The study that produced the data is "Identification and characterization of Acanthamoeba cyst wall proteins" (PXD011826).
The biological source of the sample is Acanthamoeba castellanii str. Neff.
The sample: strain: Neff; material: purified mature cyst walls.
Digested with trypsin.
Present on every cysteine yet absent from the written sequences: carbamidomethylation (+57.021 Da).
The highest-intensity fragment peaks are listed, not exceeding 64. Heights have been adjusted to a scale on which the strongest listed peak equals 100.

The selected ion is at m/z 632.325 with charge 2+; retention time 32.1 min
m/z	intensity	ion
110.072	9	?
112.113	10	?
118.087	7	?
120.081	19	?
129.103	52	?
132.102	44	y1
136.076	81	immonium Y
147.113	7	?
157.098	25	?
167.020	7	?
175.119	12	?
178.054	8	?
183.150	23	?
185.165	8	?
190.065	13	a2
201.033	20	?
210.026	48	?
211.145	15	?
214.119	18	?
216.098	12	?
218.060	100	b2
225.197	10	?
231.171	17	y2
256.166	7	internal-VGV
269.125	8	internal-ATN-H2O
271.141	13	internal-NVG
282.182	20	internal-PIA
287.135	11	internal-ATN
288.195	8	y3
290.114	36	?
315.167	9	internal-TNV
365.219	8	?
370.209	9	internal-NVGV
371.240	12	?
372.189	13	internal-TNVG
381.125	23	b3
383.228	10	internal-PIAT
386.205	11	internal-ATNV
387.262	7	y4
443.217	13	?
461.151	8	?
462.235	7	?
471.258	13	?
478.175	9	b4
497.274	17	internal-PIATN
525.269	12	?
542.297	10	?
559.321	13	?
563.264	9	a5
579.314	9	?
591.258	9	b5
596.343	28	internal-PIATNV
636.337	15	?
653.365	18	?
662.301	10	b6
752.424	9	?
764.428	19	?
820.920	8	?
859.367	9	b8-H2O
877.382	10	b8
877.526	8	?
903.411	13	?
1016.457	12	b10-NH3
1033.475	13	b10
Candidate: GCYPIATNVGVL
Est. probability: 0.99
Modified residues: only the fixed ones; Molecular formula: C56H90N14O17S; Cleavages seen: 9 of 11; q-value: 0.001